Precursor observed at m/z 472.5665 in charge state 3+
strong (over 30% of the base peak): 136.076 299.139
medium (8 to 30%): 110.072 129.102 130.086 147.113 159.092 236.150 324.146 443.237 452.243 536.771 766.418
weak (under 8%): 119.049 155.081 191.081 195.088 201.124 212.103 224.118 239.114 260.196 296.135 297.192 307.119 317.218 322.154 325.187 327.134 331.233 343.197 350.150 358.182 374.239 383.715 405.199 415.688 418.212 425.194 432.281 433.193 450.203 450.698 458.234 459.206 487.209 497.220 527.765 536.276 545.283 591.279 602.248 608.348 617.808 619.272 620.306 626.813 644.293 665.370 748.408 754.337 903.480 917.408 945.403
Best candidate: YYWHTGHPGGIK - 99%
Modified residues: none; Calculated monoisotopic mass: 1414.6782 Da; Matched intensity: 86%; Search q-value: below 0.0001; Protein: Large ribosomal subunit protein uL13 (rplM, A1B6A9); Position in protein: 74-85; Stretches of unproven order: none
What each peak is:
y(1): 147.113
y(2): 260.196
y(3): 317.218
y(4): 374.239
y(5)++: 236.150
y(6): 608.348
y(7): 665.370
y(8): 766.418
y(8)++: 383.715
y(9): 903.480
y(9)++: 452.243
y(10)++: 545.283
y(11)++: 626.813
y(11)+++: 418.212
b(2): 327.134
b(7): 945.403
y(1)-H2O: 129.102
y(1)-NH3: 130.086
y(8)-H2O: 748.408
y(9)-H2O++: 443.237
y(10)-H2O++: 536.276
y(10)-NH3++: 536.771
y(11)-H2O++: 617.808
a(2): 299.139
a(7): 917.408
internal PG: 155.081
internal GH: 195.088
internal PGG: 212.103
internal HT: 239.114
internal HTG: 296.135
internal YW-CO: 322.154
internal WH: 324.146
internal PGGI: 325.187
internal YW: 350.150
internal WHT: 425.194
internal HTGH: 433.193
internal YWH: 487.209
immonium H: 110.072
immonium Y: 136.076
immonium W: 159.092

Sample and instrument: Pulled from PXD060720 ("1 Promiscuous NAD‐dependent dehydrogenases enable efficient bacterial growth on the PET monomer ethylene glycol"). Sample organism: Paracoccus denitrificans SD1. Conditions of this sample: material: cells. Digestion was done with trypsin. The fragmentation method was HCD, and the measurements were made on Orbitrap Exploris 480.